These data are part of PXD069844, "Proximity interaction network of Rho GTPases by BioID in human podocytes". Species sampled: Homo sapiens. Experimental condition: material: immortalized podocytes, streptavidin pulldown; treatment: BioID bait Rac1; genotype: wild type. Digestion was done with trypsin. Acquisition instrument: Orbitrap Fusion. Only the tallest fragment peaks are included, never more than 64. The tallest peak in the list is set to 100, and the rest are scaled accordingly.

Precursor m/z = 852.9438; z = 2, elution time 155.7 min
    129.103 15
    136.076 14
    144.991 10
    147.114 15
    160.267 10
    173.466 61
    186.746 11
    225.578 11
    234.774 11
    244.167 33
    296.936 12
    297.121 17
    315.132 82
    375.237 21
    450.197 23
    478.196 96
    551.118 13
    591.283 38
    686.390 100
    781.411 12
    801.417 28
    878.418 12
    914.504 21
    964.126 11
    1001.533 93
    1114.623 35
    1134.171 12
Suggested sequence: [+27.9949]-TANYLISIDPVDLSR (prob. 0.90)
Mods: formylation on the N-terminus
Chemical formula: C75H121N19O26
Monoisotopic mass: 1703.8730 Da
Explained intensity: 67%
Backbone bonds with an ion: 8 of 14
Protein's organism: Homo sapiens
Precursor neutral mass: 1703.873 Da
Order not fixed by the main ion series: T1-N3, P10-D12, L13-R15
Annotated peaks: 136.08 (imm Y), 297.12 (b3-H2O), 315.13 (b3), 375.24 (y3), 478.20 (b4), 591.28 (b5), 686.39 (y6), 801.42 (y7), 914.50 (y8), 1001.53 (y9), 1114.62 (y10)